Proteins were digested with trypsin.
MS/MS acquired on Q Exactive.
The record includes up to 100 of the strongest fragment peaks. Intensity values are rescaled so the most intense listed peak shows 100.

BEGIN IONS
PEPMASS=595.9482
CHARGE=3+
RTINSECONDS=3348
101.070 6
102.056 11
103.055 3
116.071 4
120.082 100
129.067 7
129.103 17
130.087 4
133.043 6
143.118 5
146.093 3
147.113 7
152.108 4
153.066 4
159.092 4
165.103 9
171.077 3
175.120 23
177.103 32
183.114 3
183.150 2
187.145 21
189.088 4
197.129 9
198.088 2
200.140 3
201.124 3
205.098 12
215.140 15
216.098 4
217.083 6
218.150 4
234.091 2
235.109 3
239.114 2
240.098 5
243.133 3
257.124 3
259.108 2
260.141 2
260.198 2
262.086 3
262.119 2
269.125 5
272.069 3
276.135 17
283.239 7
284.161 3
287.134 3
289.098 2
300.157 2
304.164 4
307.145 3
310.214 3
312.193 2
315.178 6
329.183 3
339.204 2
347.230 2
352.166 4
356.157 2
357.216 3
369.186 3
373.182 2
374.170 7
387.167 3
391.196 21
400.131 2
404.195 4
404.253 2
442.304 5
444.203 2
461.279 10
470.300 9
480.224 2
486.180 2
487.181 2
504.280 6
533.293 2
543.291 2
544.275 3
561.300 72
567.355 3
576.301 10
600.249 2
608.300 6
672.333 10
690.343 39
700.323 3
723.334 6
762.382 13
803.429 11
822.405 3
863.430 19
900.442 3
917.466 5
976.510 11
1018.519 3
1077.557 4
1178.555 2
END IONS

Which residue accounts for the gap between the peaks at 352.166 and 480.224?
Observed difference: 128.058. Matching residue: glutamine (Q). Residue mass: 128.059.

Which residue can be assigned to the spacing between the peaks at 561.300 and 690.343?
It works out to 129.043, which fits glutamate (E) (residue mass 129.043).

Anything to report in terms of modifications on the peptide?
Yes. The peptide carries the following: carbamidomethylation on C6.

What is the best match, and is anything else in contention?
{"GFFQQC[Carbamidomethyl]TNLEGLSER": "99%"}

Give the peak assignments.
101.070 (Q immonium); 102.056 (E immonium); 120.082 (F immonium); 133.043 (C(cam) immonium); 175.120 (y1); 177.103 (a2); 183.114 (internal LS-H2O); 189.088 (internal SE-CO); 198.088 (internal TN-H2O); 201.124 (internal LS); 205.098 (b2); 215.140 (internal LE-CO); 216.098 (internal TN); 217.083 (internal SE); 234.091 (internal C[Carbamidomethyl]T-CO); 243.133 (internal LE); 257.124 (internal QQ); 262.086 (internal C[Carbamidomethyl]T); 276.135 (internal FQ); 287.134 (y2-NH3); 289.098 (internal QC[Carbamidomethyl]); 300.157 (internal LEG); 304.164 (y2); 329.183 (internal TNL); 352.166 (b3); 373.182 (y3-H2O); 374.170 (y3-NH3); 391.196 (y3); 404.195 (internal FQQ); 480.224 (b4); 504.280 (y4); 543.291 (y5-H2O); 544.275 (y5-NH3); 561.300 (y5); 672.333 (y6-H2O); 690.343 (y6); 803.429 (y7); 900.442 (y8-NH3); 917.466 (y8); 1018.519 (y9); 1178.555 (y10)
Likely interfering peptide: KLDIPLTFKDC[Carbamidomethyl]TEVDFNEAK (4+, m/z 596.55): 147.113 (y1); 218.150 (y2); 357.216 (b3); 470.300 (b4); 567.355 (b5); 723.334 (y6); 822.405 (y7)